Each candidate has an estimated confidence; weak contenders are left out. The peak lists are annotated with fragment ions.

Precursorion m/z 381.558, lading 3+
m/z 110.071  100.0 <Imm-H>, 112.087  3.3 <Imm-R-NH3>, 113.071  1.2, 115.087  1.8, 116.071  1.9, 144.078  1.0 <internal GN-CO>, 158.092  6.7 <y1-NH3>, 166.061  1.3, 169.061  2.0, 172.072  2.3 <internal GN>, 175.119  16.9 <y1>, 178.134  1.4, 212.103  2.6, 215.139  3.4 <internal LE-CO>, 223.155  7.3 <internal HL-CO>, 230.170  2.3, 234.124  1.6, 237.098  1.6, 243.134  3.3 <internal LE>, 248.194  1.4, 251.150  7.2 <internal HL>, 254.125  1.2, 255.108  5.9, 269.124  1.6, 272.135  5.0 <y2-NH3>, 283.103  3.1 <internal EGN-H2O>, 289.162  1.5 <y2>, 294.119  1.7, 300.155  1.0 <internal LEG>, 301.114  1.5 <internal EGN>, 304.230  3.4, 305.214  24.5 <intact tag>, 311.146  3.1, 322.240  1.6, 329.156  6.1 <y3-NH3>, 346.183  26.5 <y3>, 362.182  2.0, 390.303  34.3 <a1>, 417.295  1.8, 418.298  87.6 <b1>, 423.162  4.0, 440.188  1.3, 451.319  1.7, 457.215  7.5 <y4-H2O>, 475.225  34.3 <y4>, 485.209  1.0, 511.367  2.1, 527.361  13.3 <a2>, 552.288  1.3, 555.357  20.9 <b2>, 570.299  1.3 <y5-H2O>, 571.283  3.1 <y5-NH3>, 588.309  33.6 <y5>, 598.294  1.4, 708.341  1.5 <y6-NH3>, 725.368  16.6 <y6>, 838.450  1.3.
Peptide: (+304.21)-LHLEGNR
Confidence in the match: 0.90
Other possibilities: (+304.21)-IHLEGNR 0.10
Mods: a TMTpro tag on the N-terminus
Formula: C43[13C]7H84N14[15N]2O14
Theoretical neutral mass: 1141.6528 Da
Explained intensity: 90%
Residues the ladder does not order: none

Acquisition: Sample species: Mus musculus. Sample details: strain: C57BL/6J; genotype: wild type; mixed in run: ages 6, 15, 24 and 30 months. Digest: trypsin. Instrument | Orbitrap Fusion Lumos.